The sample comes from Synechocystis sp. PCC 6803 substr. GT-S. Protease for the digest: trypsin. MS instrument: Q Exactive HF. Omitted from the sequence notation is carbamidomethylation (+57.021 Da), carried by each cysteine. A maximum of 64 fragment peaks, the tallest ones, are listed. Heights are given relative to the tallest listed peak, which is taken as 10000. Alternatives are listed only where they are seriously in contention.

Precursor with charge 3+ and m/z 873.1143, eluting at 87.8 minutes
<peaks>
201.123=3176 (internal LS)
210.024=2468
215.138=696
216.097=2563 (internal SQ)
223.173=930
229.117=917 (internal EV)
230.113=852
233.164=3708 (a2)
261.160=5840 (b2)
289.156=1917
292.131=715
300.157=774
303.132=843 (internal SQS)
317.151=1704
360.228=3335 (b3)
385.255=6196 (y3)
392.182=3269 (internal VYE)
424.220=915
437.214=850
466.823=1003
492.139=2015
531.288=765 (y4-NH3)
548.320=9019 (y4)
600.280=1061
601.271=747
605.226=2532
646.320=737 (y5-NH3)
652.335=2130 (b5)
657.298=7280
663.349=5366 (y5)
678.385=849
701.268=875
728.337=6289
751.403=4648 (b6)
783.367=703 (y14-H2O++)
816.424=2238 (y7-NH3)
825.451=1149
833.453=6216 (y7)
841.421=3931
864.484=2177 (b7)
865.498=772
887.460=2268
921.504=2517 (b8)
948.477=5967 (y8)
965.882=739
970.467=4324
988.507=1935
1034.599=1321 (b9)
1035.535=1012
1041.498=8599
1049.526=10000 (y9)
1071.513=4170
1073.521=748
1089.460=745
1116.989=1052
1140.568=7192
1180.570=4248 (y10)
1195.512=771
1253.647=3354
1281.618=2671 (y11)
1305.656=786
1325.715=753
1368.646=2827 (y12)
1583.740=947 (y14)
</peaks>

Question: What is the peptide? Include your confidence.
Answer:
* LFVYEVIGLSQSTMTDGLDYPIR (confident)